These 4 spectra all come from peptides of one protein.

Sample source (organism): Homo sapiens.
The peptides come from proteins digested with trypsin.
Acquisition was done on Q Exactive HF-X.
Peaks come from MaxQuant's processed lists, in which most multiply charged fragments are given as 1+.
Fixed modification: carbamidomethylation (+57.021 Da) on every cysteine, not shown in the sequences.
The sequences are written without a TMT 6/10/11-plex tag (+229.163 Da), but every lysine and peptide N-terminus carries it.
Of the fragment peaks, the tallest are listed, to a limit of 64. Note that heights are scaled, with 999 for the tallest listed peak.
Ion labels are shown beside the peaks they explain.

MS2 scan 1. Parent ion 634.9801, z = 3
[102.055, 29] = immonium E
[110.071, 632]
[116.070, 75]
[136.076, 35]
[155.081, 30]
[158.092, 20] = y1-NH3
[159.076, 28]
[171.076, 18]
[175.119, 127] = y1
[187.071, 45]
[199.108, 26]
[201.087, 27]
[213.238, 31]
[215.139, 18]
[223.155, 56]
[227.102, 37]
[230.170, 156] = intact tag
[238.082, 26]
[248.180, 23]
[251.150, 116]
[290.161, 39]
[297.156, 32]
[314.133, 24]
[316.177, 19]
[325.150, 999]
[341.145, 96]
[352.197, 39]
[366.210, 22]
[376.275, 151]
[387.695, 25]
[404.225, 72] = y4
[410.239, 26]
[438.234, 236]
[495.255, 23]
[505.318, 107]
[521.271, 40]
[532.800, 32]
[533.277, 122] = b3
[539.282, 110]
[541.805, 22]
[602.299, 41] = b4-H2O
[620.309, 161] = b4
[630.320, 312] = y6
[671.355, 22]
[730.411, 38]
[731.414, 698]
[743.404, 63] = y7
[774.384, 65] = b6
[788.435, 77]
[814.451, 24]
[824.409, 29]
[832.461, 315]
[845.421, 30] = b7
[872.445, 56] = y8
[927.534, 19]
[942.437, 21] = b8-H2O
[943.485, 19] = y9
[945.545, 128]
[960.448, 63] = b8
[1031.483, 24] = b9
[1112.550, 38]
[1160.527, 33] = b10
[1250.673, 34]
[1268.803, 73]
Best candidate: STDSPGADAELPESAAR, 0.99

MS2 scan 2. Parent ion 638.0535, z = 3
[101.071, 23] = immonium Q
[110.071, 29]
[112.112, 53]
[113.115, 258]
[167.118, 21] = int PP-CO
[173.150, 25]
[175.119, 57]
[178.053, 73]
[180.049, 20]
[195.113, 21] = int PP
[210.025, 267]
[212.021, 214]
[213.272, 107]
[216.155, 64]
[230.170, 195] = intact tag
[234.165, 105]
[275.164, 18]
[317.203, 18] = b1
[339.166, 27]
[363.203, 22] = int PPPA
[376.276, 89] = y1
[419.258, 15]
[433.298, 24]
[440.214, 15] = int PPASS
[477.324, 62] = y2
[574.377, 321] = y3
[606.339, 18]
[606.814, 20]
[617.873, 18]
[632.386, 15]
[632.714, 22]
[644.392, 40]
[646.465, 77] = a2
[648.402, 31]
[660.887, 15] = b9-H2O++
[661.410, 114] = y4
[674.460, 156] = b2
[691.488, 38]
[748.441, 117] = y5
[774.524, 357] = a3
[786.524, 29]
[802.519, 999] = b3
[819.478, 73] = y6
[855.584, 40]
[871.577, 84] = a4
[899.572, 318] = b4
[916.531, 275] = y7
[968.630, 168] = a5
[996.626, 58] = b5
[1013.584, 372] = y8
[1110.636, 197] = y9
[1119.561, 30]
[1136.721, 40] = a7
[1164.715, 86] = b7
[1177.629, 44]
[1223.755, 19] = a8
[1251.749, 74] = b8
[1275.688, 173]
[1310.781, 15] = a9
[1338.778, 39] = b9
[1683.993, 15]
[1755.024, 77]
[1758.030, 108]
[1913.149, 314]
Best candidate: SKQPPPASSPTK, 0.99

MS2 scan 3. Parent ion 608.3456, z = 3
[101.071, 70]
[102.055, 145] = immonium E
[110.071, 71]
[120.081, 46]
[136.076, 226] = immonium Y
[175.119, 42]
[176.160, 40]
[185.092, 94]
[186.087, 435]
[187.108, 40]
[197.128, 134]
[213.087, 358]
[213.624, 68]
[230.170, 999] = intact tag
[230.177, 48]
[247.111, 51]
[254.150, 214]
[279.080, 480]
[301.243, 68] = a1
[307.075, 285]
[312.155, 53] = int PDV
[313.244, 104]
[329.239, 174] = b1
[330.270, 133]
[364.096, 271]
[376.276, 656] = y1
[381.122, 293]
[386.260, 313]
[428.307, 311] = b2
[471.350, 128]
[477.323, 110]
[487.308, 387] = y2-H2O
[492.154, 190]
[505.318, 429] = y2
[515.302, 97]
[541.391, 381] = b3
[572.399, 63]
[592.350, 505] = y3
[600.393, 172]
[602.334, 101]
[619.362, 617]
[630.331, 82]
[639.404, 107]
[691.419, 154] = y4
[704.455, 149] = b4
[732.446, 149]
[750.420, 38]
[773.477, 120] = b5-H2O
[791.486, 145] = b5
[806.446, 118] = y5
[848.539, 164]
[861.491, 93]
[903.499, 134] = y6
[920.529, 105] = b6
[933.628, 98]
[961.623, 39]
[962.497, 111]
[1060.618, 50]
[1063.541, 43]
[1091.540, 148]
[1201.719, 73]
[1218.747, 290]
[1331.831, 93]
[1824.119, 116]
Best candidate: VVIYSEPDVSEK, 0.99

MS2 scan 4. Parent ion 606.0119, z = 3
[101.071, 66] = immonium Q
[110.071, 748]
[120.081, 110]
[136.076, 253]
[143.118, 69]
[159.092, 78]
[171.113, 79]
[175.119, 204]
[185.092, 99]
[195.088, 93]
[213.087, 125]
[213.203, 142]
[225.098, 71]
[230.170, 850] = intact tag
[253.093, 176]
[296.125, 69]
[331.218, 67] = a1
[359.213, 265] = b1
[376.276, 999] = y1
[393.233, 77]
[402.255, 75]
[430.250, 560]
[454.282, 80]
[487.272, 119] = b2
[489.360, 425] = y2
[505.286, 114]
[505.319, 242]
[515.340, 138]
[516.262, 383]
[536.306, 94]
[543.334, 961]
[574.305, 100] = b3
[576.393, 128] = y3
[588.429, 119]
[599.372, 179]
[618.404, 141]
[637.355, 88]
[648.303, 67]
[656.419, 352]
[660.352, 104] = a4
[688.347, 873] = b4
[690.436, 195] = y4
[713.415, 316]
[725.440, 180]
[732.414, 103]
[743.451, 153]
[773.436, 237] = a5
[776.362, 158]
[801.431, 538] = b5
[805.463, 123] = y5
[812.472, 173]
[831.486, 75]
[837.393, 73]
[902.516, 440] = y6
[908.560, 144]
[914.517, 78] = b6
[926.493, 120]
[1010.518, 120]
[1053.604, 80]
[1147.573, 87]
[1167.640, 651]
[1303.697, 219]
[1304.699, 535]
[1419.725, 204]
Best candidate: EQSNLLPDNSLK, 0.99

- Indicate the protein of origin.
  Beta/gamma crystallin domain-containing protein 1 (CRYBG1, Q9Y4K1).